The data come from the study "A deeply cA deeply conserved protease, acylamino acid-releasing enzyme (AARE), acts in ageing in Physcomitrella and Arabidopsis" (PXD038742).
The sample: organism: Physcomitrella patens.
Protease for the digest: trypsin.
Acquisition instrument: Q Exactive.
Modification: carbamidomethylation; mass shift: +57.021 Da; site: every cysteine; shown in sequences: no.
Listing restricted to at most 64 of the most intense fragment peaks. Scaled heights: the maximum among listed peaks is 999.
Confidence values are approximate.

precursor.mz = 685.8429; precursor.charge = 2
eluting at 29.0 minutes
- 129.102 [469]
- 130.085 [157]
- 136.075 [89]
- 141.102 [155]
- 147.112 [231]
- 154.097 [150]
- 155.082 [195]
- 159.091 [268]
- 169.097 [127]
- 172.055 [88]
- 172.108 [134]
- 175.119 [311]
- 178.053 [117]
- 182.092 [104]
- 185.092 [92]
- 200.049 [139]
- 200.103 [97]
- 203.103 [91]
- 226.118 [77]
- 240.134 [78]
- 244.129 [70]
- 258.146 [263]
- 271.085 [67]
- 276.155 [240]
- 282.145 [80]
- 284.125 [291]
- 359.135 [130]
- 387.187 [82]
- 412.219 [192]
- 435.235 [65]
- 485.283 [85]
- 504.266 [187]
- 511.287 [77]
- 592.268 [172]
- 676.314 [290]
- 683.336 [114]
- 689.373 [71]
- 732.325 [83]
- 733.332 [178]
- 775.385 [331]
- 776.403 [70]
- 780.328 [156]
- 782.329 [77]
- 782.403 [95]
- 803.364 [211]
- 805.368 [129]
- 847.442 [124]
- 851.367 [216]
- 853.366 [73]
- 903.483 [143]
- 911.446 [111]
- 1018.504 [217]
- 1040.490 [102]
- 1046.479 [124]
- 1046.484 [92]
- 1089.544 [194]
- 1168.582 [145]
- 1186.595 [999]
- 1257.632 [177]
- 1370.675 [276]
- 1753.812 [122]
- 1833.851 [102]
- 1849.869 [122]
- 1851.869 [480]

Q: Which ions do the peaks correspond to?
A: y1-H2O at 129.10; y1-NH3 at 130.09; y1 at 147.11; b2 at 185.09; internal APA at 240.13; y2-H2O at 258.15; y2 at 276.16; b3 at 282.15; internal PAD at 284.13; y3-H2O at 387.19; internal PADK at 412.22; y4 at 504.27; internal PADKV at 511.29; y6 at 676.31; y7 at 775.39; y8 at 903.48; y9 at 1018.50; y10 at 1089.54; y11-H2O at 1168.58; y11 at 1186.60; y12 at 1257.63; prec at 1370.68

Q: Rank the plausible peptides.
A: [Acetyl]-AAPADKVGDVEEK, probability 99%

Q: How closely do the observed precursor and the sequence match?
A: We calculate m/z 685.8435, so the error is -0.9 ppm.

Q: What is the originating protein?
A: STI1/HOP DP domain-containing protein (LOC112285686, A9RGG9, Physcomitrium patens), residues 2 to 14 (not unique: other genes encoding it, 2).

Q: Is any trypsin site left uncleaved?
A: Total missed: 1 (after K6).